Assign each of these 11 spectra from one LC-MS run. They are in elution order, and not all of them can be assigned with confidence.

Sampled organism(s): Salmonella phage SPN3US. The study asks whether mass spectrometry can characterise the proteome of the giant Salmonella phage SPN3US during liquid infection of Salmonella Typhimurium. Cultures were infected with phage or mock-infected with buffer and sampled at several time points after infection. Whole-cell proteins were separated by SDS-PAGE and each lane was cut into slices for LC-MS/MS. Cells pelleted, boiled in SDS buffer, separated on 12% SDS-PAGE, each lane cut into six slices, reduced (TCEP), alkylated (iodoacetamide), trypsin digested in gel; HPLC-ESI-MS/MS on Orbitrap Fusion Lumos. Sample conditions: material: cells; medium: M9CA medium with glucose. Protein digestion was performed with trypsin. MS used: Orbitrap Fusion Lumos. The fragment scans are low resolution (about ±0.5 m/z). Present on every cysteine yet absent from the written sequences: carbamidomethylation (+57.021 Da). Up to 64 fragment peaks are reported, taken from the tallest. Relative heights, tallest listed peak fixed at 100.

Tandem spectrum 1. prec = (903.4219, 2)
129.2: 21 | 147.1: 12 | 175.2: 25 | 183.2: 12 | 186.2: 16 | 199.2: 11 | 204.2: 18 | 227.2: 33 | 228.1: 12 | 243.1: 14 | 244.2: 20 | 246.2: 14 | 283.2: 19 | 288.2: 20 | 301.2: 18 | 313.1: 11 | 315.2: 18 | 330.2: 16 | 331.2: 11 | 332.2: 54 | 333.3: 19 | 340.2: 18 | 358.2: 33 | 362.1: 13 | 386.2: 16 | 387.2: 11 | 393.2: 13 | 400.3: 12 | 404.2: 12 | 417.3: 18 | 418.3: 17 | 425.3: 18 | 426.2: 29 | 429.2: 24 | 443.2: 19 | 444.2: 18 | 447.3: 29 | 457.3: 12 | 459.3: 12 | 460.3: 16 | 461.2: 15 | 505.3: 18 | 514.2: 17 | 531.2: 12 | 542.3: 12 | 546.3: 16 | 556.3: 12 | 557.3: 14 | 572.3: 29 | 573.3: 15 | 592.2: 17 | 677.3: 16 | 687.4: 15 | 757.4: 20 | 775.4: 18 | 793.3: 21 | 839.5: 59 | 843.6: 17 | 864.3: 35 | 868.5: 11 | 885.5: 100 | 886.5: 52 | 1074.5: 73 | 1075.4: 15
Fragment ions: 147.1 -> y_1; 204.2 -> y_2; 404.2 -> y_4; 505.3 -> y_5; 592.2 -> y_6; 793.3 -> y_8; 864.3 -> y_9; 1074.5 -> y_11; 246.2 -> b_3; 393.2 -> b_4; 129.2 -> y_1-H2O; 186.2 -> y_2-H2O; 315.2 -> y_3-H2O; 386.2 -> y_4-H2O; 775.4 -> y_8-H2O; 1075.4 -> y_11 isotope
Shortlist:
- TSGM[+15.9949]GPANPIASNSTAEGK 99%
Measured neutral mass: 1804.829 Da

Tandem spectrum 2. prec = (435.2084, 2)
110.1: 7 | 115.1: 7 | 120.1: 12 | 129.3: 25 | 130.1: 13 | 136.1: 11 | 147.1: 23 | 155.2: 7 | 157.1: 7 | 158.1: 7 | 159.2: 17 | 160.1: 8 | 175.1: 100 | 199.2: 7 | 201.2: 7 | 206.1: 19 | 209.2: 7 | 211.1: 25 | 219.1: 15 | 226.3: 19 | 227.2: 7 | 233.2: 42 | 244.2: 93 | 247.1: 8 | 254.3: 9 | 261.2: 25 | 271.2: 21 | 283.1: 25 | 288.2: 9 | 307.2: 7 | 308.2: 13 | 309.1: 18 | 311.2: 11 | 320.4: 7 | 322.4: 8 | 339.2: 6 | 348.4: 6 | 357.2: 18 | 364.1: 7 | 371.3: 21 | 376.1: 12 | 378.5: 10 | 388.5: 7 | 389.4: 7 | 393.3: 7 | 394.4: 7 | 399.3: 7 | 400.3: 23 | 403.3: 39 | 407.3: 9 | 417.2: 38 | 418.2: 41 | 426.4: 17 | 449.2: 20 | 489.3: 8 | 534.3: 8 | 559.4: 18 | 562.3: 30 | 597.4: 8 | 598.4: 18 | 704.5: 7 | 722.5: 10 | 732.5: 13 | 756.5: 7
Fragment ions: 147.1 -> y_1; 244.2 -> y_2; 357.2 -> y_3; 559.4 -> y_5; 722.5 -> y_6; 311.2 -> b_2; 226.3 -> y_2-H2O; 704.5 -> y_6-H2O; 120.1 -> a_1; 283.1 -> a_2; 426.4 -> precursor-H2O²⁺; 136.1 -> Imm-Y
Shortlist:
- M[+15.9949]YSDIPK 65%
- M[+15.9949]YSDLPK 35%
Measured neutral mass: 868.402 Da

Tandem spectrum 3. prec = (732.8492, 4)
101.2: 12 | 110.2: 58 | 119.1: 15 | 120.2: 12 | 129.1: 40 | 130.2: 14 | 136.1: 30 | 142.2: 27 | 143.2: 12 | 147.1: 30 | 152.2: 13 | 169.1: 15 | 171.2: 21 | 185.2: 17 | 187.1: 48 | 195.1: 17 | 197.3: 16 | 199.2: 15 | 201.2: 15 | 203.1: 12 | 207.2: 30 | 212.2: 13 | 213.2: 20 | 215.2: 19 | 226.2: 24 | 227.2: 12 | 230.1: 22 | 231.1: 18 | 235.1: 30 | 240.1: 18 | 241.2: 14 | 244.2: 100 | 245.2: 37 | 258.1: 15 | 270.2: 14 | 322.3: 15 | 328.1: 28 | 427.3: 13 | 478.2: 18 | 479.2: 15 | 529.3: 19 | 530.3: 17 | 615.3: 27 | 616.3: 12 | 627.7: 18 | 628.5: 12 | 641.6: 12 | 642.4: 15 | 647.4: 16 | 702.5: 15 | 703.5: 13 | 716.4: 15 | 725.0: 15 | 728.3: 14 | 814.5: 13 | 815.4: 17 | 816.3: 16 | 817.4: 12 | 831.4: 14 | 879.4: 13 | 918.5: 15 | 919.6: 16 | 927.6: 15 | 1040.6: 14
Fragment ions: 147.1 -> y_1; 244.2 -> y_2; 478.2 -> y_4; 728.3 -> y_6; 815.4 -> y_7; 647.4 -> y_12²⁺; 215.2 -> b_2; 129.1 -> y_1-H2O; 226.2 -> y_2-H2O; 187.1 -> a_2; 110.2 -> Imm-H; 136.1 -> Imm-Y
Shortlist:
- LTQEQM[+15.9949]DNFRQEVHGNGLSSYPHPK 90%
Measured neutral mass: 2927.368 Da

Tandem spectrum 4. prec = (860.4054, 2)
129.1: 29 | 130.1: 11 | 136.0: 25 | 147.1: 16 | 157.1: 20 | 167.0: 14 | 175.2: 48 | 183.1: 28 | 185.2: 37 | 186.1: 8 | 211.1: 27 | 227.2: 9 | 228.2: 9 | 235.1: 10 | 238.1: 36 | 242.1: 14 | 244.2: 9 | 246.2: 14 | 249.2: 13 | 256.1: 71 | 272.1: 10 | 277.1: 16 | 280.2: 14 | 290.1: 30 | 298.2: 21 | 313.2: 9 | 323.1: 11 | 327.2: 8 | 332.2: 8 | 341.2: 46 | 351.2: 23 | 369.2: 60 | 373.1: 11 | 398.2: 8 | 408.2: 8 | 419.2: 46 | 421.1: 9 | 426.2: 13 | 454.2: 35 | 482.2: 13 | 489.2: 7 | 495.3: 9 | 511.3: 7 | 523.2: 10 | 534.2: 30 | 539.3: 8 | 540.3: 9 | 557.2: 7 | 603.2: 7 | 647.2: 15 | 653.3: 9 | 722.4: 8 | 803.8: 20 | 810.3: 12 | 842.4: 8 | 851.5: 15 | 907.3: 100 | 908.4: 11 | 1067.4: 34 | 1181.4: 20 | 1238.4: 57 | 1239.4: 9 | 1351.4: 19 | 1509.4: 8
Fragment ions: 175.2 -> y_1; 290.1 -> y_2; 419.2 -> y_3; 534.2 -> y_4; 647.2 -> y_5; 810.3 -> y_6; 907.3 -> y_7; 1067.4 -> y_8; 1181.4 -> y_9; 1238.4 -> y_10; 1351.4 -> y_11; 803.8 -> y_14²⁺; 211.1 -> b_2; 298.2 -> b_3; 369.2 -> b_4; 482.2 -> b_5; 539.3 -> b_6; 653.3 -> b_7; 157.1 -> y_1-H2O; 272.1 -> y_2-H2O; 280.2 -> b_3-H2O; 351.2 -> b_4-H2O; 183.1 -> a_2; 341.2 -> a_4; 511.3 -> a_6; 454.2 -> y_7²⁺ or a_5; 851.5 -> precursor-H2O²⁺; 136.0 -> Imm-Y; 908.4 -> y_7 isotope; 1239.4 -> y_10 isotope
Shortlist:
- LPSALGNCPYLDEDR 99%
Measured neutral mass: 1718.796 Da

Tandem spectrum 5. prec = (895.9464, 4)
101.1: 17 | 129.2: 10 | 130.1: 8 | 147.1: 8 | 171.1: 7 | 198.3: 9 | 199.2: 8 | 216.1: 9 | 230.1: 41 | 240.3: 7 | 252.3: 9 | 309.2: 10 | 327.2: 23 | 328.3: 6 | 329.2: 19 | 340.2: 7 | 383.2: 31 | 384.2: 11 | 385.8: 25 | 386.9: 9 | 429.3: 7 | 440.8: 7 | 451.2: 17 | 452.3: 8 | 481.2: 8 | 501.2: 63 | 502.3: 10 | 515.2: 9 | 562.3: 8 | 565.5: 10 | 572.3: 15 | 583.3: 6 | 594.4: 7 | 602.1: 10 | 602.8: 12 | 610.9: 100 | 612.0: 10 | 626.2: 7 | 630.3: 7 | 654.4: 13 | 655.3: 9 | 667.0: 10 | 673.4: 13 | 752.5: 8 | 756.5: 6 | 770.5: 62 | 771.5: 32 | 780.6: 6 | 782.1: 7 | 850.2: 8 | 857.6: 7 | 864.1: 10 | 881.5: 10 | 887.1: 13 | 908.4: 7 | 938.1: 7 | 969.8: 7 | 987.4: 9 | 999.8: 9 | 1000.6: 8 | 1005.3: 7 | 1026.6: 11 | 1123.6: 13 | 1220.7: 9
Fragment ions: 147.1 -> y_1; 501.2 -> y_5; 572.3 -> y_6; 673.4 -> y_7; 770.5 -> y_8; 385.8 -> y_8²⁺; 1026.6 -> y_11; 1123.6 -> y_12; 562.3 -> y_12²⁺; 1220.7 -> y_13; 610.9 -> y_13²⁺; 129.2 -> y_1-H2O; 329.2 -> y_3-H2O; 752.5 -> y_8-H2O; 881.5 -> y_9-NH3; 327.2 -> b_3-H2O; 481.2 -> b_5-H2O; 594.4 -> b_6-H2O; 502.3 -> y_5 isotope; 771.5 -> y_8 isotope
Shortlist:
- ESQPGLDSLAPSDGSHRPTPETTPPGAQPTAPGSLK 90%
Measured neutral mass: 3579.756 Da

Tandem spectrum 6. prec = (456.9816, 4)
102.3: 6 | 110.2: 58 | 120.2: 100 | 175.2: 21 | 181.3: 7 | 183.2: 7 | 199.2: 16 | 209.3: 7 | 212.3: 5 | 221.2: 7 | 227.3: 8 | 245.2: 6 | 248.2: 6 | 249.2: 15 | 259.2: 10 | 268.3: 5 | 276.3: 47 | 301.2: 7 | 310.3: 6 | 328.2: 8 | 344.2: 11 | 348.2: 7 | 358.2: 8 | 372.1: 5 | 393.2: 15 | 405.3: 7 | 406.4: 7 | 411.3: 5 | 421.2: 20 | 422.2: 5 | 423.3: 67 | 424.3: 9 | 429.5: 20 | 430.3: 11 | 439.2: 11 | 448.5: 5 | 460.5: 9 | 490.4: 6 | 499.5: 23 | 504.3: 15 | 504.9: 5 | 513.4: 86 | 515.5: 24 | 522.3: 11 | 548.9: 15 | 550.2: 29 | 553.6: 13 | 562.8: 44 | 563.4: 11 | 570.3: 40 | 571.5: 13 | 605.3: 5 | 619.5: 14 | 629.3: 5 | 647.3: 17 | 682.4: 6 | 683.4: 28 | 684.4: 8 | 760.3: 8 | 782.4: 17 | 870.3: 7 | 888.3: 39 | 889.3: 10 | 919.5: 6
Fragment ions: 175.2 -> y_1; 276.3 -> y_2; 423.3 -> y_3; 212.3 -> y_3²⁺; 570.3 -> y_4; 683.4 -> y_5; 782.4 -> y_6; 919.5 -> y_7; 460.5 -> y_7²⁺; 629.3 -> y_10²⁺; 439.2 -> b_4; 522.3 -> b_9²⁺; 259.2 -> y_2-NH3; 405.3 -> y_3-H2O; 515.5 -> y_8-H2O²⁺; 421.2 -> b_4-H2O; 550.2 -> b_5-H2O; 647.3 -> b_6-H2O; 760.3 -> b_7-H2O; 513.4 -> b_9-H2O²⁺; 562.8 -> b_10-H2O²⁺; 619.5 -> b_11-H2O²⁺; 110.2 -> Imm-H; 120.2 -> Imm-F; 422.2 -> b_4-H2O isotope; 424.3 -> y_3 isotope; 571.5 -> y_4 isotope; 684.4 -> y_5 isotope
Shortlist:
- EGDHEPLQHVIFFTR 99%
Measured neutral mass: 1823.897 Da

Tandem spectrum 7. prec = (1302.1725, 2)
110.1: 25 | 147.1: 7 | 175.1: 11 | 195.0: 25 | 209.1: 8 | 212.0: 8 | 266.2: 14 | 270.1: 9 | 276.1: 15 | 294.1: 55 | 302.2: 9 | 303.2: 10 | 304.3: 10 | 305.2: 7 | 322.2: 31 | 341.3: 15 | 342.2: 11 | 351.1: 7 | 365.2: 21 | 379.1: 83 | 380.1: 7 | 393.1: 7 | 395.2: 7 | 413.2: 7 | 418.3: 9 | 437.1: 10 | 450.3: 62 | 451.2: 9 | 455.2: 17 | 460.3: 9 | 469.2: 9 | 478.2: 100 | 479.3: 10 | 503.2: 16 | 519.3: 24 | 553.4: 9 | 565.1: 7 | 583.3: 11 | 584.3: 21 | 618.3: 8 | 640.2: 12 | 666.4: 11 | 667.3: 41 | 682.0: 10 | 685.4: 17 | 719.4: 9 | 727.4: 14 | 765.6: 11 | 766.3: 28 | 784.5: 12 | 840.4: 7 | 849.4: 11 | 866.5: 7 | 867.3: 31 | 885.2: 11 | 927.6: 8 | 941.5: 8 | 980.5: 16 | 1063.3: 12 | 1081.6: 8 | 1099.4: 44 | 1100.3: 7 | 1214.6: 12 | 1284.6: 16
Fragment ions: 175.1 -> y_1; 303.2 -> y_3; 503.2 -> y_5; 640.2 -> y_6; 727.4 -> y_7; 840.4 -> y_8; 941.5 -> y_9; 1099.4 -> y_11; 1214.6 -> y_12; 322.2 -> b_3; 379.1 -> b_4; 478.2 -> b_5; 1081.6 -> y_11-H2O; 460.3 -> b_5-H2O; 294.1 -> a_3; 351.1 -> a_4; 450.3 -> a_5; 110.1 -> Imm-H; 380.1 -> b_4 isotope; 479.3 -> b_5 isotope; 1100.3 -> y_11 isotope
Shortlist:
- IAHGVPVGGELEMVDGTTLSHSLAGR 90%
Measured neutral mass: 2602.330 Da

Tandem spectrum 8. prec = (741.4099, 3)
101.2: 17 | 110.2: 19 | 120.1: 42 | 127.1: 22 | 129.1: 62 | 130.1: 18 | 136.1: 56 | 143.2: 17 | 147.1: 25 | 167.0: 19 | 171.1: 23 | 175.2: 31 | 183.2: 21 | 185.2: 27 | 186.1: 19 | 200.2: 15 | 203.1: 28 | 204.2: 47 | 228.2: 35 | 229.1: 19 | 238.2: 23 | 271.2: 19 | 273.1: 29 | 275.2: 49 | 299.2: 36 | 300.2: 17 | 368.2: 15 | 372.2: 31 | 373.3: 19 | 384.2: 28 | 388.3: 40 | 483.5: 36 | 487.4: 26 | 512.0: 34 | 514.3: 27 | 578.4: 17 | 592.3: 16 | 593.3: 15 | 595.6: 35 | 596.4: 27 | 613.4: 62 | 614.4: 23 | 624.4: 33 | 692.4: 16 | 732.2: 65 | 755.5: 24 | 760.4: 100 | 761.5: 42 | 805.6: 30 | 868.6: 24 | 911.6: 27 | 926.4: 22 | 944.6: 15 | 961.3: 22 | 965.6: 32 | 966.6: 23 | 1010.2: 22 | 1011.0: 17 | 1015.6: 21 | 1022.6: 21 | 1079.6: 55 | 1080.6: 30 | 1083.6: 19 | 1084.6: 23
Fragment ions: 147.1 -> y_1; 204.2 -> y_2; 275.2 -> y_3; 388.3 -> y_4; 487.4 -> y_5; 624.4 -> y_6; 755.5 -> y_7; 965.6 -> y_9; 483.5 -> y_9²⁺; 1022.6 -> y_10; 512.0 -> y_10²⁺; 1079.6 -> y_11; 732.2 -> y_15²⁺; 805.6 -> y_16²⁺; 514.3 -> b_5; 613.4 -> b_6; 760.4 -> b_7; 944.6 -> b_9; 1015.6 -> b_10; 1010.2 -> b_20²⁺; 129.1 -> y_1-H2O; 926.4 -> b_9-H2O; 101.2 -> a_1; 868.6 -> y_8 or b_17²⁺; 110.2 -> Imm-H; 120.1 -> Imm-F; 614.4 -> b_6 isotope; 761.5 -> b_7 isotope; 966.6 -> y_9 isotope; 1080.6 -> y_11 isotope
Shortlist:
- KLNSAVFPSAQGGPLMHVIAGK 99%
Measured neutral mass: 2221.208 Da

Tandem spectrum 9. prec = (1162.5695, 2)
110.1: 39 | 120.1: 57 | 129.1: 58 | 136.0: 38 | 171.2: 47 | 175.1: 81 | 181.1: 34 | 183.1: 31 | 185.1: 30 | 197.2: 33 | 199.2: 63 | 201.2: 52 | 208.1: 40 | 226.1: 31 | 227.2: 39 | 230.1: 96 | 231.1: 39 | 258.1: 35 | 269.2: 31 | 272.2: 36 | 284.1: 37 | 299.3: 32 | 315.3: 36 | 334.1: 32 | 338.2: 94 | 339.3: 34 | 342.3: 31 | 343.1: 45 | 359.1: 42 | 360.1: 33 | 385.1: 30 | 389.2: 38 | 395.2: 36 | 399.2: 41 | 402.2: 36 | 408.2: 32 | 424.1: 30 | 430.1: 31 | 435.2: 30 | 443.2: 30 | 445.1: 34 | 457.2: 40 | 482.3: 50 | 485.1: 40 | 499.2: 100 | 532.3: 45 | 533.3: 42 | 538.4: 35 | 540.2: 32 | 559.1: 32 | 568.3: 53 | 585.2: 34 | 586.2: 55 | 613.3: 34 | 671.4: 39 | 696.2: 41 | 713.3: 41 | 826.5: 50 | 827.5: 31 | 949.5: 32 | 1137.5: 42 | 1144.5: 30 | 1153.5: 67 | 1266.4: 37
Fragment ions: 175.1 -> y_1; 402.2 -> y_3; 499.2 -> y_4; 671.4 -> y_6; 949.5 -> y_8; 1137.5 -> y_10; 1266.4 -> y_11; 226.1 -> b_2; 208.1 -> b_2-H2O; 485.1 -> b_4-NH3; 585.2 -> b_5-H2O; 586.2 -> b_5-NH3; 713.3 -> b_6-H2O; 1153.5 -> precursor-H2O²⁺; 120.1 -> Imm-F
Shortlist:
- QPEFTQIDVETSFMTAPQVR 90%
Measured neutral mass: 2323.124 Da

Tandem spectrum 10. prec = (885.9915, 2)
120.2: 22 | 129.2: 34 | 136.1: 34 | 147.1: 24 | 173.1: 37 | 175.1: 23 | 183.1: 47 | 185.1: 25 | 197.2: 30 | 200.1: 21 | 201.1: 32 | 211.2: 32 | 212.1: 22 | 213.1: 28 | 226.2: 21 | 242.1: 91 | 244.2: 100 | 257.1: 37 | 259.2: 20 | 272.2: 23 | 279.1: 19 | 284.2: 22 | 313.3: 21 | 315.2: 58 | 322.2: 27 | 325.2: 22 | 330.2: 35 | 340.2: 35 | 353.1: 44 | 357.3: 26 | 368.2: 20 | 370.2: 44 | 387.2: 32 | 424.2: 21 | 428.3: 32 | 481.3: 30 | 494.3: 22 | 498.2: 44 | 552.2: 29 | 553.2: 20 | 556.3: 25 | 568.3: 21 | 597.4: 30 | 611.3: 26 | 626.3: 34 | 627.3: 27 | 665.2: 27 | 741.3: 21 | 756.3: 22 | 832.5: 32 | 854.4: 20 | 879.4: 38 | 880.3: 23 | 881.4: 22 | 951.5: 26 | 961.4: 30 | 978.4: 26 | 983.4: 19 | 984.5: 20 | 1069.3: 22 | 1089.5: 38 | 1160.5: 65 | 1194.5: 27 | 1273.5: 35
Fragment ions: 147.1 -> y_1; 244.2 -> y_2; 315.2 -> y_3; 428.3 -> y_4; 556.3 -> y_5; 832.5 -> y_7; 961.4 -> y_8; 1089.5 -> y_9; 1160.5 -> y_10; 1273.5 -> y_11; 129.2 -> b_2; 242.1 -> b_3; 370.2 -> b_4; 498.2 -> b_5; 611.3 -> b_6; 226.2 -> y_2-H2O; 353.1 -> b_4-NH3; 665.2 -> b_7-NH3; 481.3 -> y_8²⁺ or b_5-NH3; 136.1 -> Imm-Y
Shortlist:
- GALQQLAQEYLQLAPK 99%
Measured neutral mass: 1769.968 Da

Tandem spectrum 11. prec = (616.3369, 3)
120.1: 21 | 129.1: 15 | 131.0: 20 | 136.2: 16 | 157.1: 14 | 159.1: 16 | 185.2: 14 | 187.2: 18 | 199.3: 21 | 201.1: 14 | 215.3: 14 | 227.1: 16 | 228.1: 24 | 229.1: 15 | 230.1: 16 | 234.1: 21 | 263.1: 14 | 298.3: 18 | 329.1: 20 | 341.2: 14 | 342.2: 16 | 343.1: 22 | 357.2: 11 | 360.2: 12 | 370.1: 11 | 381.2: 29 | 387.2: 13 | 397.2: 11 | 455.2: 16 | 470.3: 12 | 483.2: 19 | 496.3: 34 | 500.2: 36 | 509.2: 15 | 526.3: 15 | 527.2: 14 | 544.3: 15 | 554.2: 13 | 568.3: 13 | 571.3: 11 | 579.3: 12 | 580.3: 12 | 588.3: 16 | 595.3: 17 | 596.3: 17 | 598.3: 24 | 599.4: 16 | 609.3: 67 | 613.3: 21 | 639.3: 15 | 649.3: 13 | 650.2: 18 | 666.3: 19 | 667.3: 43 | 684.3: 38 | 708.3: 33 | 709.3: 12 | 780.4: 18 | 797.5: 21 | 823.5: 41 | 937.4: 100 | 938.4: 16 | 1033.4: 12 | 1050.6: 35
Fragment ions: 234.1 -> y_2; 381.2 -> y_3; 496.3 -> y_4; 609.3 -> y_5; 708.3 -> y_6; 823.5 -> y_7; 937.4 -> y_8; 1050.6 -> y_9; 159.1 -> b_2; 387.2 -> b_4; 500.2 -> b_5; 613.3 -> b_6; 684.3 -> b_7; 797.5 -> b_8; 129.1 -> y_1-H2O; 370.1 -> b_4-NH3; 483.2 -> b_5-NH3; 595.3 -> b_6-H2O; 131.0 -> a_2; 667.3 -> b_7-NH3 or b_13-H2O²⁺; 120.1 -> Imm-F; 709.3 -> y_6 isotope; 938.4 -> y_8 isotope
Shortlist:
- SANNLLAIINDVLDFSK 99%
Measured neutral mass: 1845.989 Da